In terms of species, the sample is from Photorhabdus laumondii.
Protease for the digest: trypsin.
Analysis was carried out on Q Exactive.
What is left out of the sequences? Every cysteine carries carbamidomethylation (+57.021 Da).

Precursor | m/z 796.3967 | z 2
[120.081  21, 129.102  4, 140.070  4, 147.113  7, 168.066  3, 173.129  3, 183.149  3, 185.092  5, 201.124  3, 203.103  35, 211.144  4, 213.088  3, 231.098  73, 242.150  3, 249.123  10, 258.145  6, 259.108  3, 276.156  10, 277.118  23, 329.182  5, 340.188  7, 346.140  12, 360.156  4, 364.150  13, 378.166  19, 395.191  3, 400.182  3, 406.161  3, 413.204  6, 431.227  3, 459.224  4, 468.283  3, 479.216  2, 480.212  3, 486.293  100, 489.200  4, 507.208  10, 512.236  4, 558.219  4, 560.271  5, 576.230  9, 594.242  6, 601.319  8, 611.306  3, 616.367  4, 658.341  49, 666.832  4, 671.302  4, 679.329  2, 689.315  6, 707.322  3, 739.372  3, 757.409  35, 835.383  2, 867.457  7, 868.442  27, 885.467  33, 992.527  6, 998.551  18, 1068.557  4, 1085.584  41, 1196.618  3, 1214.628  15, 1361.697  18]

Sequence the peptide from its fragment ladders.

The precursor ion (m/z 796.3967, charge 2+) has a neutral mass of 1590.779 Da.

y ions in order from the C-terminus, measured from water plus a proton (19.018):
y1 147.113: +128.095 = K
y2 276.156: +129.043 = E
y4 486.293: +210.137 = a gap that could be L/I + P
y5 601.319: +115.026 = D
y6 658.341: +57.022 = G
y7 757.409: +99.068 = V
y8 885.467: +128.058 = Q
y9 998.551: +113.084 = L/I
y10 1085.584: +87.033 = S
y11 1214.628: +129.044 = E
y12 1361.697: +147.069 = F
Final y -> MH+: 230.09 = a gap that could be E + T, or M + V

The b ions, taken from the N-terminus, build up from a proton (1.007):
b2 231.098: +230.091 = a gap that could be E + T, or M + V
b3 378.166: +147.068 = F
b4 507.208: +129.042 = E
b5 594.242: +87.034 = S
b6 707.322: +113.080 = L/I
b7 835.383: +128.061 = Q

Combined: [230.091 Da]FESLQVGD[210.137 Da]EK. These steps give only the mass of each gap. Read L as L or I.

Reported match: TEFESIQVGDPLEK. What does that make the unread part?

- TE: calculated 230.090, observed 230.091
- PL: calculated 210.137, observed 210.137
Peptide mass: 1590.778 Da (calculated).

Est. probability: 99%
Fragment annotation: 486.29 is y4, 231.10 is b2, 658.34 is y6, 1085.58 is y10, 203.10 is a2, 757.41 is y7, 885.47 is y8, 868.44 is y8-NH3, 277.12 is internal EF, 120.08 is immonium F, 378.17 is b3, 1361.70 is y12, 998.55 is y9, 1214.63 is y11, 364.15 is internal FES, 346.14 is internal FES-H2O, 507.21 is b4, 276.16 is y2, 249.12 is internal EF-CO, 576.23 is b5-H2O, 601.32 is y5, 867.46 is y8-H2O, 340.19 is internal PLE, 147.11 is y1, 258.15 is y2-H2O, 689.32 is b6-H2O, 594.24 is b5, 329.18 is internal SIQ, 360.16 is b3-H2O, 1068.56 is y10-NH3, 489.20 is b4-H2O, 211.14 is internal PL, 129.10 is y1-H2O, 201.12 is internal SI, 259.11 is internal EF-H2O, 173.13 is internal SI-CO, 213.09 is b2-H2O, 468.28 is y4-H2O, 242.15 is internal IQ, 183.15 is internal PL-CO, 1196.62 is y11-H2O, 406.16 is internal EFE, 707.32 is b6, 400.18 is internal QVGD, 479.22 is a4, 835.38 is b7, 679.33 is a6